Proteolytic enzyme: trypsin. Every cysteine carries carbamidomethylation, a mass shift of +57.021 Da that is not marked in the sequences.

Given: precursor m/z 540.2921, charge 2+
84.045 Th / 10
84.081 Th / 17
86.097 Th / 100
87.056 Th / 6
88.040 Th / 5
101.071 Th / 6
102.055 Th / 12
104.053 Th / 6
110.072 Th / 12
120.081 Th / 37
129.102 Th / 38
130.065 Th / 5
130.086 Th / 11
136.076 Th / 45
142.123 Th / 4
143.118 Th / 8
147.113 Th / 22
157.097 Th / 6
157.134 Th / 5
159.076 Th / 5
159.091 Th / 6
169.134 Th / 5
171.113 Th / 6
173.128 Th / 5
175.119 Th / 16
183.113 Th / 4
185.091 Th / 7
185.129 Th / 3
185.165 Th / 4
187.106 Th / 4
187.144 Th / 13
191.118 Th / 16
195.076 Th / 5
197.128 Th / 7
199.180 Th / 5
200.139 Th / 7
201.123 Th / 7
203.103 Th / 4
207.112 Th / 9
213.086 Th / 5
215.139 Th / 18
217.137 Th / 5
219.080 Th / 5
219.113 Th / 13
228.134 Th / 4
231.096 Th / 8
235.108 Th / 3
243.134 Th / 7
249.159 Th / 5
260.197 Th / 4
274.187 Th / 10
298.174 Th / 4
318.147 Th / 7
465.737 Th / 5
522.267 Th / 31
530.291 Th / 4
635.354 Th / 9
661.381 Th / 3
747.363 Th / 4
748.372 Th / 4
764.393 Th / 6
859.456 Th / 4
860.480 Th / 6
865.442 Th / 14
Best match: LTTEIPYSR [98%]
Modified residues: none; Molecular formula: C48H78N12O16; Precursor error: +3.5 ppm; Matched intensity: 42%; Backbone bonds with an ion: 5 of 8; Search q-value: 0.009; Measured neutral mass: 1078.570 Da; Order not fixed by the main ion series: L1-T2, P6-S8
Fragment matches:
86.097  imm L/I
136.076  imm Y
522.267  y4
215.139  b2
175.119  y1
865.442  y7
187.144  a2
102.055  imm E
84.045  imm E-H2O
635.354  y5
197.128  b2-H2O
764.393  y6
747.363  y6-NH3
298.174  b3-H2O